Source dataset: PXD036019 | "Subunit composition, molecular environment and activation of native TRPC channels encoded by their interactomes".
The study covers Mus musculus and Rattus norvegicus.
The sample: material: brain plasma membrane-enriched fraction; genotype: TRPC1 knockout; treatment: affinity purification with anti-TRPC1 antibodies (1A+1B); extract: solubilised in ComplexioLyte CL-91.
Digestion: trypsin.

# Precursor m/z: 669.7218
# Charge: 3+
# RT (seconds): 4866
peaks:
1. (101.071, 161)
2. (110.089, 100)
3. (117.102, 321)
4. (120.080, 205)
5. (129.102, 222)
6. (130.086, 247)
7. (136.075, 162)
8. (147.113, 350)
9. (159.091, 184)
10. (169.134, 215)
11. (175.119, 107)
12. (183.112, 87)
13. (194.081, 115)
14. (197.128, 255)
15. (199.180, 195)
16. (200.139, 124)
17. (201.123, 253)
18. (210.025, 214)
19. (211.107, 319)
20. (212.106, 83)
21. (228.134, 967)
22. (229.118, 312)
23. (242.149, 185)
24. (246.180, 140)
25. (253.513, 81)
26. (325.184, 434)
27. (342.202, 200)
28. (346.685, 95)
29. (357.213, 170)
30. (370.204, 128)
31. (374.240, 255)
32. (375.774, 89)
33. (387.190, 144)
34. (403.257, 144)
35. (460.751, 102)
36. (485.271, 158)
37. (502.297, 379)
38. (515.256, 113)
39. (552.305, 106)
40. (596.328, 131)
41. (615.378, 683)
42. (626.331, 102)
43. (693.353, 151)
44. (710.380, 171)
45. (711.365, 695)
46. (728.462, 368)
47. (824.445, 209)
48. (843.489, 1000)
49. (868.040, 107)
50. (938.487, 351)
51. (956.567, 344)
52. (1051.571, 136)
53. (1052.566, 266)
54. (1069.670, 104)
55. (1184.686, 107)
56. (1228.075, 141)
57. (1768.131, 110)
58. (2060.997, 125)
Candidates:
* VQPVQTGLDLLDILQQVK [99%]
Modifications: none
Molecular formula: C90H155N23O28
Error: +1.2 ppm
Backbone bonds with an ion: 14 of 17
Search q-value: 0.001
Source protein: 2',3'-cyclic-nucleotide 3'-phosphodiesterase (Cnp, P16330)
Location: 338-355
Organism: Mus musculus
Neutral mass: 2006.144 Da
Termini: one end was not made by the enzyme
Identified fragments: 843.49 y7 | 228.13 b2 | 615.38 y5 | 325.18 b3 | 502.30 y4 | 728.46 y6 | 938.49 b9 | 147.11 y1 | 956.57 y8 | 211.11 b2-NH3 | 229.12 int LD | 197.13 int PV | 374.24 y3 | 201.12 int LD-CO | 130.09 y1-NH3 | 129.10 y1-H2O | 169.13 int PV-CO | 342.20 int LDL | 242.15 int LQ | 710.38 b7 | 357.21 y3-NH3 | 101.07 immonium Q | 485.27 y4-NH3 | 693.35 b7-NH3 | 387.19 int TGLD | 246.18 y2 | 1051.57 b10 | 370.20 int LQQ | 200.14 a2 | 1184.69 y10 | 552.31 b5 | 1069.67 y9